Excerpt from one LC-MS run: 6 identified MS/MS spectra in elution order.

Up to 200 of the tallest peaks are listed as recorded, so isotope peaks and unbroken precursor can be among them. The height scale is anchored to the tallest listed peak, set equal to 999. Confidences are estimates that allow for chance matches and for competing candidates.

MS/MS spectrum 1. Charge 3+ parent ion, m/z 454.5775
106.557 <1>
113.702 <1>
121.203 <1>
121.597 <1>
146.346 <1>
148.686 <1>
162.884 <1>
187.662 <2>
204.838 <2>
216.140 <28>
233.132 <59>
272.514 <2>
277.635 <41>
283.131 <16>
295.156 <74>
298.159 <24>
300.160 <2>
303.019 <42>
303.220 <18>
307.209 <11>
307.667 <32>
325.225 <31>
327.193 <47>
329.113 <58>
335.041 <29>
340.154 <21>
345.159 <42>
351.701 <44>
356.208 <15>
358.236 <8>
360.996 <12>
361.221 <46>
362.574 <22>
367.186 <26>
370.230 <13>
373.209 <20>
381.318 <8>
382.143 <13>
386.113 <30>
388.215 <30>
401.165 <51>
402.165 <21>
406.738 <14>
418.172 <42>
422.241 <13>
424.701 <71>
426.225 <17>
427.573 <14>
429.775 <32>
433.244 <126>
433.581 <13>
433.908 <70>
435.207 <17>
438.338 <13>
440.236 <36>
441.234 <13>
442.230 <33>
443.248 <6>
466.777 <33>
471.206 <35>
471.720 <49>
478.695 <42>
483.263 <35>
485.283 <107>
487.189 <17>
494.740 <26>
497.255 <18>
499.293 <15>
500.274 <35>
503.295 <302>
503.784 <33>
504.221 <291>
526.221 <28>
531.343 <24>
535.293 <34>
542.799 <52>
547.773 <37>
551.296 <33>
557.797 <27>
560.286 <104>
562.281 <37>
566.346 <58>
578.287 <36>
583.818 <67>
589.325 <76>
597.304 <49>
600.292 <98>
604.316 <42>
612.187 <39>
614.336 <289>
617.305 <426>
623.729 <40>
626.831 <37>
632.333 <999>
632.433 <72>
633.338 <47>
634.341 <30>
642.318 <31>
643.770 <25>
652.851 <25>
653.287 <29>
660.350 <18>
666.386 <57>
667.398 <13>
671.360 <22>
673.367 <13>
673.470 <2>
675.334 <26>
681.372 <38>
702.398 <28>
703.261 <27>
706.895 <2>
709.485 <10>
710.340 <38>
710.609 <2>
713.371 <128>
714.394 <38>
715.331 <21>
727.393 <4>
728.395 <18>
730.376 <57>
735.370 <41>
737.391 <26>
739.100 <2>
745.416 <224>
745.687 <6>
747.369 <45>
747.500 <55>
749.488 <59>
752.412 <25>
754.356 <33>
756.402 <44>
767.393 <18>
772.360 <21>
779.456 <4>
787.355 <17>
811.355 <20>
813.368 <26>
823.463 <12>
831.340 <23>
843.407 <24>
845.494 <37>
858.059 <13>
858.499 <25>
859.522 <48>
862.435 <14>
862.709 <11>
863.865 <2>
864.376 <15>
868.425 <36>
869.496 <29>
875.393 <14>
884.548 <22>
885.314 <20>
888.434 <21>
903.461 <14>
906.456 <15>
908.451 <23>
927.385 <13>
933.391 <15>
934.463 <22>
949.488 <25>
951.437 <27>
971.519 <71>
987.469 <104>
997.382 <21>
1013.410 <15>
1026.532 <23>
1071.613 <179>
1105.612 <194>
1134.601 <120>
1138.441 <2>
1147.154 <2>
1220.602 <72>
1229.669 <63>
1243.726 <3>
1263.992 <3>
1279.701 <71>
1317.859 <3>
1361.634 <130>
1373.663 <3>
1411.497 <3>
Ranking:
- GGNKM(ox)IIEEAKR	0.99
Marked peaks: 503.295 y4; 632.333 y5 +E; 745.416 y6 +I; 373.209 y6^2; 858.499 y7 +I; 652.851 y11^2; 504.221 b5; 617.305 b6 +I; 494.740 b9^2 +IEE; 485.283 y4-H2O; 307.667 y5-H2O^2; 728.395 y6-NH3; 1229.669 y10-H2O; 666.386 b7-CH4SO; 433.244 prec-CH4SO^3; 433.581 prec-CH4SO^3 M+1; 633.338 y5 M+1; 634.341 y5 M+2

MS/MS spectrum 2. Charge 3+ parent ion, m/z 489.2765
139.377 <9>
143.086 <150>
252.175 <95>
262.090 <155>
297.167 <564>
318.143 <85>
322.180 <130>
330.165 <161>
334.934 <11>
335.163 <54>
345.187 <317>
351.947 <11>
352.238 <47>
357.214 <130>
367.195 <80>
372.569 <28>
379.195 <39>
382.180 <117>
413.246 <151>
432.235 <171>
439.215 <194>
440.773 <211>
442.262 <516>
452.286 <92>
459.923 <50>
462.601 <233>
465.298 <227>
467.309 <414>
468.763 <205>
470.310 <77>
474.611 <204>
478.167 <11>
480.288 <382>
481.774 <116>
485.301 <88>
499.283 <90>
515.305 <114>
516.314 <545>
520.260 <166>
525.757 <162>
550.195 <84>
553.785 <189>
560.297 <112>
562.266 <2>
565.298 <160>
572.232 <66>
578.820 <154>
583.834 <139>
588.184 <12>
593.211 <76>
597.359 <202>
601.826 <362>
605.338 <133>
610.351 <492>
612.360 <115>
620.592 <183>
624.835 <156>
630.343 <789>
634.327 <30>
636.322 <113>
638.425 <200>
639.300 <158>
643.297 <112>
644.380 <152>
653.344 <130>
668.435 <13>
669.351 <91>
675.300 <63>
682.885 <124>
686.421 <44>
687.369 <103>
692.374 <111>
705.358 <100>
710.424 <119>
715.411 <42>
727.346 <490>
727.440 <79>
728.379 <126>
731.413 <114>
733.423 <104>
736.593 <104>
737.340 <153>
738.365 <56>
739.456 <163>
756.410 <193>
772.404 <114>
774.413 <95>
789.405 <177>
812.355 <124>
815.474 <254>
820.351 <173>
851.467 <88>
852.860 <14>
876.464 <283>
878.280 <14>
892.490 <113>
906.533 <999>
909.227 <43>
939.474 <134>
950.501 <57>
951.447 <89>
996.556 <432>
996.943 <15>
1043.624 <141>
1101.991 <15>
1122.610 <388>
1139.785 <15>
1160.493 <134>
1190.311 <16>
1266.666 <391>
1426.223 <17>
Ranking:
- AKVNM(ox)PAKPAPPTK	0.90
Marked peaks: 442.262 y4; 610.351 y6 +PA; 906.533 y9 +PAK; 1266.666 y12 +VNM(ox); 413.246 b4; 728.379 b7 +M(ox)PA; 297.167 y6-NH3^2; 624.835 y12-H2O^2; 367.195 int. APPT

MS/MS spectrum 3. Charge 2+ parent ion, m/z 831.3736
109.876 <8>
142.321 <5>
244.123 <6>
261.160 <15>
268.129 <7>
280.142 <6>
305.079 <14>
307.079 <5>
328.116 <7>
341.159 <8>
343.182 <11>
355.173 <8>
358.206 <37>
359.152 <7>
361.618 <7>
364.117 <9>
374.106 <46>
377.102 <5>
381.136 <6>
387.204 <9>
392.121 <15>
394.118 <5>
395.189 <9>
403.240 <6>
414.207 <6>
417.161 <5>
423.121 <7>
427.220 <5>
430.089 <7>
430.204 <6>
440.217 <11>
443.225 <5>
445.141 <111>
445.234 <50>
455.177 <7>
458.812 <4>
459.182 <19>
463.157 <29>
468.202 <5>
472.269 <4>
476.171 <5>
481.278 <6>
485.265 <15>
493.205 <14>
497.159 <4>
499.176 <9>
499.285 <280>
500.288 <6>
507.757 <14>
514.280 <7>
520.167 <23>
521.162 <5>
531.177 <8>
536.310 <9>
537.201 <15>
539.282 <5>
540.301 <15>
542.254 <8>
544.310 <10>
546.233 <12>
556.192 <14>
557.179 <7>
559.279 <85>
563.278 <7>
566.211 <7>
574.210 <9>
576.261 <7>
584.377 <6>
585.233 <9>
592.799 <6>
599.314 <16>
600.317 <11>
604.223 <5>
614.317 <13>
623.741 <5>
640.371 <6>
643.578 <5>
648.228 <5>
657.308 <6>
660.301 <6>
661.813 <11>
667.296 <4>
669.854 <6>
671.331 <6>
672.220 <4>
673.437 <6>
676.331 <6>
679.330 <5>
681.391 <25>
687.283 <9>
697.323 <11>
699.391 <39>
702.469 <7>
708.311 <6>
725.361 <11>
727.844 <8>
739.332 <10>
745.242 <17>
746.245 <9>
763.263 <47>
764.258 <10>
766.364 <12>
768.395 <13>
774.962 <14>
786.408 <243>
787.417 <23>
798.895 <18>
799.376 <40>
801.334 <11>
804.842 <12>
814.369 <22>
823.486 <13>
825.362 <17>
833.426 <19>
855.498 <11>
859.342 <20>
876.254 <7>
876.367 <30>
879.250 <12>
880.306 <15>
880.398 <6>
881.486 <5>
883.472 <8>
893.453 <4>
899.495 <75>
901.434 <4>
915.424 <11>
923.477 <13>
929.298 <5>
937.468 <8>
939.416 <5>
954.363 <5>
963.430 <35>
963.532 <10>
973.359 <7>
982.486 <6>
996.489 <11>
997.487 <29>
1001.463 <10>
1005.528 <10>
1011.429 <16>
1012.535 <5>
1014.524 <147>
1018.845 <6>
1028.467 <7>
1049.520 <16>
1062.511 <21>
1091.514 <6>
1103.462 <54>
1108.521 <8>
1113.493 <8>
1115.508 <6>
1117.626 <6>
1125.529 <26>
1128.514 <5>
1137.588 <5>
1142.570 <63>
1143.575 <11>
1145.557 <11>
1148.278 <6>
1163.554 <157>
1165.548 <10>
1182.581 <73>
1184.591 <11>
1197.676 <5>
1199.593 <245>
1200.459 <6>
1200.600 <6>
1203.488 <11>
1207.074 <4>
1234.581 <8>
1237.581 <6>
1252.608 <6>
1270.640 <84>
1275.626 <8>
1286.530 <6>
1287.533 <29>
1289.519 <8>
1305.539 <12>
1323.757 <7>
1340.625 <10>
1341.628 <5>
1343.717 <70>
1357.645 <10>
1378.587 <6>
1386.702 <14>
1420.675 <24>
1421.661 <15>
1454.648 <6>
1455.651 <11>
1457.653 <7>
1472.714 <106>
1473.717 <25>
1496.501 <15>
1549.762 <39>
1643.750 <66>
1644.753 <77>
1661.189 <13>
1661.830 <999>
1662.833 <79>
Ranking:
- (ac)-M(ox)DSAGQDINLNSPNK	0.99
Marked peaks: 261.160 y2 +NK; 358.206 y3 +P; 445.234 y4 +S; 559.279 y5 +N; 786.408 y7 +NL; 899.495 y8 +I; 1014.524 y9 +D; 507.757 y9^2; 1142.570 y10 +Q; 1199.593 y11 +G; 1270.640 y12 +A; 1357.645 y13 +S; 679.330 y13^2; 1472.714 y14 +D; 305.079 b2 +(ac)-M(ox)D; 463.157 b4 +SA; 520.167 b5 +G; 648.228 b6 +Q; 763.263 b7 +D; 1103.462 b10 +INL; 427.220 y4-H2O; 542.254 y5-NH3; 768.395 y7-H2O; 881.486 y8-H2O; 996.489 y9-H2O; 997.487 y9-NH3; 1125.529 y10-NH3; 563.278 y10-NH3^2; 1182.581 y11-NH3; 1252.608 y12-H2O; 1340.625 y13-NH3; 1455.651 y14-NH3; 727.844 y14-H2O^2; 374.106 b3-H2O; 445.141 b4-H2O; 745.242 b7-H2O; 973.359 b9-NH3; 1200.459 b11-NH3; 1286.530 b12-H2O; 1287.533 b12-NH3; 364.117 a3; 799.376 prec-CH4SO^2; 746.245 b7-H2O M+1; 787.417 y7 M+1; 1143.575 y10 M+1; 1200.600 y11 M+1; 1341.628 y13-NH3 M+1; 1473.717 y14 M+1

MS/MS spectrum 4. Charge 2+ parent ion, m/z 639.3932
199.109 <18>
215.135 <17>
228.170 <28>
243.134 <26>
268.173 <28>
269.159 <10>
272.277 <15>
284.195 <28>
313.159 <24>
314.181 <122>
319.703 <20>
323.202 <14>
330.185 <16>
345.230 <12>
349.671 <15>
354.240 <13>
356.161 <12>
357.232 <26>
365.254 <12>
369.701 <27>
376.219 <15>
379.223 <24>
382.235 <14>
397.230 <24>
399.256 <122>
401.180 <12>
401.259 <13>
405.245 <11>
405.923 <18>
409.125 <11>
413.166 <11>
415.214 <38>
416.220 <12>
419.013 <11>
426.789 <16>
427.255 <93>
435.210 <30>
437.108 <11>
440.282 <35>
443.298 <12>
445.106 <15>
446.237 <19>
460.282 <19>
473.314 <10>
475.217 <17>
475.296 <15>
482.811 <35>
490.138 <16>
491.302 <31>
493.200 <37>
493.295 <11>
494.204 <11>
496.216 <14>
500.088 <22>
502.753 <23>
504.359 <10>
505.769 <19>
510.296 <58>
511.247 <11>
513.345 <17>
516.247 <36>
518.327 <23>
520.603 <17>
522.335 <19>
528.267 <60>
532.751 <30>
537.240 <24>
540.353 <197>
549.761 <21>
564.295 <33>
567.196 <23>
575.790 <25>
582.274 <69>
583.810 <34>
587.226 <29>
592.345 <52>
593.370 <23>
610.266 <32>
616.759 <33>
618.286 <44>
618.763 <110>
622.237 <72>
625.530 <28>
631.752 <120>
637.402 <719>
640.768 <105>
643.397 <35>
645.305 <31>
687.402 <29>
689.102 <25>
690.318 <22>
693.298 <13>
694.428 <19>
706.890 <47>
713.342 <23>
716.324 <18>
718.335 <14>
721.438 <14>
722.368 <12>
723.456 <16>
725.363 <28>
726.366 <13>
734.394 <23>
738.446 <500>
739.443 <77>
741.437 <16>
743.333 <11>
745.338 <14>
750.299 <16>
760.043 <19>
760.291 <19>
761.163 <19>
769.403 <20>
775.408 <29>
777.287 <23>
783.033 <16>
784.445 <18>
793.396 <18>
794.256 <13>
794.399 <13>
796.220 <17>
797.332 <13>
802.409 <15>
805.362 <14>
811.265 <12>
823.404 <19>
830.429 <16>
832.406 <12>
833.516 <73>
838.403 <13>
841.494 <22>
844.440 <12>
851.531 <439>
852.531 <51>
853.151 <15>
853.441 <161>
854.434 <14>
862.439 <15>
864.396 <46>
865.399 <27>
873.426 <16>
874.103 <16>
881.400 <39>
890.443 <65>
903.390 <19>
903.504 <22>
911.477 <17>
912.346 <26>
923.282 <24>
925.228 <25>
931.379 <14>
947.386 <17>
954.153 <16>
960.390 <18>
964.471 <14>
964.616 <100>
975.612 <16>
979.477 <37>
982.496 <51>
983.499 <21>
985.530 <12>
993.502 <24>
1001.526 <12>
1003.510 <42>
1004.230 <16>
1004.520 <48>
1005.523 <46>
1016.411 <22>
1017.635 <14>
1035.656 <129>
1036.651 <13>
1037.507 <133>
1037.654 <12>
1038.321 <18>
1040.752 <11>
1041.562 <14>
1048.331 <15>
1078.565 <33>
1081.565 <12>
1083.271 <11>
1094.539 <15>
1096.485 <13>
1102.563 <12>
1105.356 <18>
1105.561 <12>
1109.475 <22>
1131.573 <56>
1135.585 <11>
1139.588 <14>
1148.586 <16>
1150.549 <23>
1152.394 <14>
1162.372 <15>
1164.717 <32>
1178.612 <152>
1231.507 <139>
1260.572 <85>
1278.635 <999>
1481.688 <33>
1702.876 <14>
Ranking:
- LEAIITPPPAKK	0.99
Marked peaks: 443.298 y4; 540.353 y5 +P; 637.402 y6 +P; 851.531 y8 +IT; 964.616 y9 +I; 482.811 y9^2; 1035.656 y10 +A; 518.327 y10^2; 1164.717 y11 +E; 243.134 b2 +LE; 427.255 b4 +AI; 738.446 b7 +ITP; 721.438 y7-NH3; 833.516 y8-H2O; 1017.635 y10-H2O; 522.335 b5-H2O; 215.135 a2; 739.443 b7 M+1; 852.531 y8 M+1; 1036.651 y10 M+1; 1037.654 y10 M+2

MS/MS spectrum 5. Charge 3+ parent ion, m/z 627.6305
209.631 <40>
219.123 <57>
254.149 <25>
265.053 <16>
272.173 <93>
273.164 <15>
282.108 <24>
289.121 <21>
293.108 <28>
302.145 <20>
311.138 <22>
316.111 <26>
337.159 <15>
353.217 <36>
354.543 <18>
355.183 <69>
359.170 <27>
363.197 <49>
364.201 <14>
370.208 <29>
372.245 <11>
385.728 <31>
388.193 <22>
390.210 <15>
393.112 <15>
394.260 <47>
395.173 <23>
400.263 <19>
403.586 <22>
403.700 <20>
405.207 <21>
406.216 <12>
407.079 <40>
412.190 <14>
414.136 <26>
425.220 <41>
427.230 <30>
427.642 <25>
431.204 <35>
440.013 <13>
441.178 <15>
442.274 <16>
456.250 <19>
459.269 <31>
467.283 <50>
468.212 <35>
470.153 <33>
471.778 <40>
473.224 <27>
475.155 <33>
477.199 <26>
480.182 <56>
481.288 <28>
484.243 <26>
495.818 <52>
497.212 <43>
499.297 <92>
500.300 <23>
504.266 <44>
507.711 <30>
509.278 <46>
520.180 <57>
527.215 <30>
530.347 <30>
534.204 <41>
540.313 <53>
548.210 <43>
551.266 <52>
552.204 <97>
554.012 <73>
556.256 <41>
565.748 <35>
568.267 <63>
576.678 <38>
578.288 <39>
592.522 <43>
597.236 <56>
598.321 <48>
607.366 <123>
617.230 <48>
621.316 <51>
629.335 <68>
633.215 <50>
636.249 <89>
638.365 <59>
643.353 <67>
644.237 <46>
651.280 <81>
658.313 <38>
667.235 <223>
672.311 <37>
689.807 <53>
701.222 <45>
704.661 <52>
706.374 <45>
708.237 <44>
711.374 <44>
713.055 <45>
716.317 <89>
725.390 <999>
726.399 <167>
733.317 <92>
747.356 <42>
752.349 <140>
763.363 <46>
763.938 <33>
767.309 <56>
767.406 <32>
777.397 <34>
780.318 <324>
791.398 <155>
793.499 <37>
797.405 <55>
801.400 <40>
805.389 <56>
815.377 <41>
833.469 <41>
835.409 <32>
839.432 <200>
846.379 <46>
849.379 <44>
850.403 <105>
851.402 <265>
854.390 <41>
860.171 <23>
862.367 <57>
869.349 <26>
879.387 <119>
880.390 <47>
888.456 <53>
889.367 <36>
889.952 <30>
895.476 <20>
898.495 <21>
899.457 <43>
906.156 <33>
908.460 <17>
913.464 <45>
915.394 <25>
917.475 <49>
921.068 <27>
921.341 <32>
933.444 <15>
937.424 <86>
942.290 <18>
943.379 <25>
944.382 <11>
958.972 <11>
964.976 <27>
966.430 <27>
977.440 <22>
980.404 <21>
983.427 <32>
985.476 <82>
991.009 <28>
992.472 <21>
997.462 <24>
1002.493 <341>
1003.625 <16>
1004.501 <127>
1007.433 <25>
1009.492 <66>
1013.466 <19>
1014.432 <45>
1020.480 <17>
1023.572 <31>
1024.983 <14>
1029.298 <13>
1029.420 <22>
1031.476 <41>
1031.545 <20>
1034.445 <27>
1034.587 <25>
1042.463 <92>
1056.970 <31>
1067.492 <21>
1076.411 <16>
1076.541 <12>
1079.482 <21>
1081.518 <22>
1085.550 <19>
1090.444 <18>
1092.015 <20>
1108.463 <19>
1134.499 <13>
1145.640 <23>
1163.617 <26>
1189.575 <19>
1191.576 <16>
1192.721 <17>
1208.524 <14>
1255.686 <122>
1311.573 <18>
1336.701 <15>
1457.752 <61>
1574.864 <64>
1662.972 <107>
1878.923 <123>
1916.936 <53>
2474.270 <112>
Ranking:
- FQM(ox)EDLVYNPEQVPR	0.99
Marked peaks: 272.173 y2 +PR; 499.297 y4 +QV; 725.390 y6 +PE; 363.197 y6^2; 839.432 y7 +N; 1002.493 y8 +Y; 552.204 b4; 667.235 b5 +D; 780.318 b6 +L; 879.387 b7 +V; 481.288 y4-H2O; 985.476 y8-NH3; 359.170 b3-CH4SO; 534.204 b4-H2O; 716.317 b6-CH4SO; 862.367 b7-NH3; 395.173 a3; 500.300 y4 M+1; 726.399 y6 M+1; 880.390 b7 M+1

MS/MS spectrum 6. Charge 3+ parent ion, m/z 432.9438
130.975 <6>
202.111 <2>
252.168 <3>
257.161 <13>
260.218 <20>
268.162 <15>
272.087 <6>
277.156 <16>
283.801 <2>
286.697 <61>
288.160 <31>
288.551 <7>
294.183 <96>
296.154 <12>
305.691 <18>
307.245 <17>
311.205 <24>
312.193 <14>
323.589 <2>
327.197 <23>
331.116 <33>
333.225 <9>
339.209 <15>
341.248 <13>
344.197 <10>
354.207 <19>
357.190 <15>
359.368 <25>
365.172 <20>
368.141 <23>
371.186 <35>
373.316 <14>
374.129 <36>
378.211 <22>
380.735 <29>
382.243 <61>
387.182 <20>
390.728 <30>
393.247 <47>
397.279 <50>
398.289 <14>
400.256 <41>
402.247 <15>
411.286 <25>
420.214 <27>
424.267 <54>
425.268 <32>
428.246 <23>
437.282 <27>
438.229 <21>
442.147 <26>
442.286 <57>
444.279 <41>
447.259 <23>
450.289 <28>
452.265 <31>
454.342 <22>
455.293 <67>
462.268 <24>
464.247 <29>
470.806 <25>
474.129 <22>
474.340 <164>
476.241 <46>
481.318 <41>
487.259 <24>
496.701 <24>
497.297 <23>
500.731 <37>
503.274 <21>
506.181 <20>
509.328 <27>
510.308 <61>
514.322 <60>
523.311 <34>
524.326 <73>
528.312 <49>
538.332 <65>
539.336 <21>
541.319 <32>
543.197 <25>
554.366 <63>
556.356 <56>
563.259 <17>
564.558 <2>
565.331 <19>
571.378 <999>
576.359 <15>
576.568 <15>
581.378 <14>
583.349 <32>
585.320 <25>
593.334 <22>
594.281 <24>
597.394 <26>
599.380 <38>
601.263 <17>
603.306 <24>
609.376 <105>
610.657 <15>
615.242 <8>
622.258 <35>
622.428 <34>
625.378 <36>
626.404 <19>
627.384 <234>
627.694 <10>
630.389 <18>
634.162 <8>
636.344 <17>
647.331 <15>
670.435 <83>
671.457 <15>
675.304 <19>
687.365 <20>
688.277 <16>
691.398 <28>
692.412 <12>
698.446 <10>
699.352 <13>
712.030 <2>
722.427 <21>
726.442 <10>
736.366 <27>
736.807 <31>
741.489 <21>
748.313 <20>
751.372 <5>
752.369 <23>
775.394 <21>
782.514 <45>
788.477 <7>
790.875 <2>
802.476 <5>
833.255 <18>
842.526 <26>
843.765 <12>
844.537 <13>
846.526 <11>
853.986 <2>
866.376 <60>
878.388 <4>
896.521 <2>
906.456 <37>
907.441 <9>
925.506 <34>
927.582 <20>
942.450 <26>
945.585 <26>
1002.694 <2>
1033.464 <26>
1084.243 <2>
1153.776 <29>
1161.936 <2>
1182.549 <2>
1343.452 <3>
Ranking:
- NLKVTAVPTLLK	0.90
Marked peaks: 571.378 y5; 741.489 y7 +AV; 842.526 y8 +T; 455.293 b4; 556.356 b5 +T; 627.384 b6 +A; 726.442 b7 +V; 437.282 b4-H2O; 538.332 b5-H2O; 609.376 b6-H2O; 510.308 b10-H2O^2; 294.183 int. PTL-H2O; 312.193 int. PTL; 400.256 int. KVTA; 539.336 b5-H2O M+1

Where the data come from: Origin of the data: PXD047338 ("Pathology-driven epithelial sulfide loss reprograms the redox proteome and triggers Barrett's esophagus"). The specimen is from Homo sapiens. The study examines protein persulfidation and total proteome changes in esophageal epithelium across healthy squamous, reflux-exposed (GERD) and metaplastic (Barrett's esophagus) tissue from patients. Experimental models altering hydrogen sulfide levels are also used. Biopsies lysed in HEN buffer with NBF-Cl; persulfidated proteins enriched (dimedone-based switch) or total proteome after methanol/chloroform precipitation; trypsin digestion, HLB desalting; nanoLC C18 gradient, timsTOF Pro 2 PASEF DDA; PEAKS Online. Sample conditions: material: esophageal biopsy. Digestion enzyme: trypsin. Recorded on timsTOF Pro 2.